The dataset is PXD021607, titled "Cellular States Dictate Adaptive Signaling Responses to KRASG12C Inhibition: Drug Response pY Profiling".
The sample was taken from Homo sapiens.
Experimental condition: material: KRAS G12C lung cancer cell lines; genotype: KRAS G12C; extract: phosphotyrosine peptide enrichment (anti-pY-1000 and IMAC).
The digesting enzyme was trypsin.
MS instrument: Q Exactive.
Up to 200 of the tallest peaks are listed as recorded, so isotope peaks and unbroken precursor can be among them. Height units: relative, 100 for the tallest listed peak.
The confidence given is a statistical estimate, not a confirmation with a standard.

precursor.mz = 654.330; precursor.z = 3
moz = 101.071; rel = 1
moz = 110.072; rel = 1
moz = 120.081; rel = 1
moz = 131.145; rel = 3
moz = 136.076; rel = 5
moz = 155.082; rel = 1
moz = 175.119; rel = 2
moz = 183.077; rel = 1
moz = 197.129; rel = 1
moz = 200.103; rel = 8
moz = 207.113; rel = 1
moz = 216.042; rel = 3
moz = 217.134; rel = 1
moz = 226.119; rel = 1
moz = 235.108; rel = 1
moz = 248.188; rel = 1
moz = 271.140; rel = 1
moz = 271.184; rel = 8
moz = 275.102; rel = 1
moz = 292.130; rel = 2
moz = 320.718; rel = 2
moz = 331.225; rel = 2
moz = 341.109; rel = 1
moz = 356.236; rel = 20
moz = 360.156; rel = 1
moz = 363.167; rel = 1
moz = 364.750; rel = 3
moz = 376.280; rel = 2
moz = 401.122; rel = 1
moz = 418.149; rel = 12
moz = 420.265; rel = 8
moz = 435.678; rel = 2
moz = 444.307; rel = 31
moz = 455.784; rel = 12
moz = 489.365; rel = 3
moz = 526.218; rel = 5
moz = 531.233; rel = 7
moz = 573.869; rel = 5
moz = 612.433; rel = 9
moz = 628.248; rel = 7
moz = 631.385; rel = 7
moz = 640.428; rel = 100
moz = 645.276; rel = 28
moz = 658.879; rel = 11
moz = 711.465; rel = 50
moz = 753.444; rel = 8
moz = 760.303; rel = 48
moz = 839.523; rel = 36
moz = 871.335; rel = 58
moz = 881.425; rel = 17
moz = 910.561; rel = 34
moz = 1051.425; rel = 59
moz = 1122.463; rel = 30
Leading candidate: [+229.1629]-TLPVAQAYQDNLY[+79.9663]R, confident
Intensity explained: 83%
Bond coverage: 10 of 13
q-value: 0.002
Residues whose order the peaks leave open: T1-L2, P3-V4, Y8-Q9
Interpreted peaks: 101.071 Q immonium, 131.145 tag reporter, 136.076 Y immonium, 175.119 y1+, 197.129 internal PV, 200.103 internal AQ, 207.113 internal AY-CO, 216.042 Y(ph) immonium, 235.108 internal AY, 271.140 internal AQA, 292.130 internal YQ, 363.167 internal QAY, 401.122 y2-NH3+, 418.149 y2+, 435.678 y6-H2O++, 444.307 b2+, 526.218 y7++, 531.233 y3+, 612.433 a4+, 628.248 y4-NH3+, 640.428 b4+, 645.276 y4+, 711.465 b5+, 760.303 y5+, 839.523 b6+, 871.335 y6-NH3+, 910.561 b7+, 1051.425 y7+, 1122.463 y8+